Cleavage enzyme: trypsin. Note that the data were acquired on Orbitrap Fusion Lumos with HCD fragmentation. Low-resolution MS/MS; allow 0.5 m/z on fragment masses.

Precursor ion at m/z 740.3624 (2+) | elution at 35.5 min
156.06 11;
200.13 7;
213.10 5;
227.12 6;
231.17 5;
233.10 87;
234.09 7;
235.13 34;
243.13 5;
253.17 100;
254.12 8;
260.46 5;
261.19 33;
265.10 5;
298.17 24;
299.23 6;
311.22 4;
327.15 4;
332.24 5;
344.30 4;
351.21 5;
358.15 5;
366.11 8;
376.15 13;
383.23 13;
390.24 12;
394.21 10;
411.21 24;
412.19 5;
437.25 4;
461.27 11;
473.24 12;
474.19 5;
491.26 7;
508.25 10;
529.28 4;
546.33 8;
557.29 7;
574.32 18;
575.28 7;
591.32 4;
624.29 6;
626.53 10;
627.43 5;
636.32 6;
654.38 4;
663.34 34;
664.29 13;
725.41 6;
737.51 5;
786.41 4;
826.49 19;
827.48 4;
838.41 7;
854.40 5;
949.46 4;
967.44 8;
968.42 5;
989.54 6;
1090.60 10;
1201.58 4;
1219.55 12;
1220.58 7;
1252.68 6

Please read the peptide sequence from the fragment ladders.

Precursor at m/z 740.3624 and 2+, hence neutral mass 1478.710 Da.

y series, reading in from the C-terminus, initial value water plus a proton (19.018):
y1 156.06: +137.04 = H
y2 253.17: +97.11 = P
y3 366.11: +112.94 = L/I
y4 437.25: +71.14 = A
y6 663.34: +226.09 = a gap that could be E + P, or L/I + L/I
y7 826.49: +163.15 = Y
y8 989.54: +163.05 = Y
y9 1090.60: +101.06 = T
y10 1219.55: +128.95 = E
Delta mass, final y ion to intact peptide (MH+): 260.17 = a gap that could be E + M, or F + L/I, or L/I + M(+15.99), or P + Y

b series read N-terminus first; origin at a proton (1.007):
b2 261.19: +260.18 = a gap that could be E + M, or F + L/I, or L/I + M(+15.99), or P + Y
b3 390.24: +129.05 = E
b4 491.26: +101.02 = T
b5 654.38: +163.12 = Y

These steps get as far as [gap 260.18]ETYY[gap 226.09]ALPH, leaving the gaps open. L stands for leucine or isoleucine, which have the same mass.

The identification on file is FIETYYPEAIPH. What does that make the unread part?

FI weighs 260.152, for the gap of 260.18.
PE weighs 226.095, for the gap of 226.09.
Its calculated mass is 1478.708 Da, and the precursor gives 1478.710.

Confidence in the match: near certain, 99%
Ions assigned:
y1+ 156.06
y2+ 253.17
y3+ 366.11
y4+ 437.25
y6+ 663.34
y6++ 332.24
y7+ 826.49
y8+ 989.54
y9+ 1090.60
y10+ 1219.55
b2+ 261.19
b3+ 390.24
b4+ 491.26
b5+ 654.38
y2-H2O+ 235.13
y10-H2O+ 1201.58
b2-H2O+ 243.13
b4-H2O+ 473.24
b5-H2O+ 636.32
a2+ 233.10
b4-H2O+ isotope 474.19
y6+ isotope 664.29
y7+ isotope 827.48
y10+ isotope 1220.58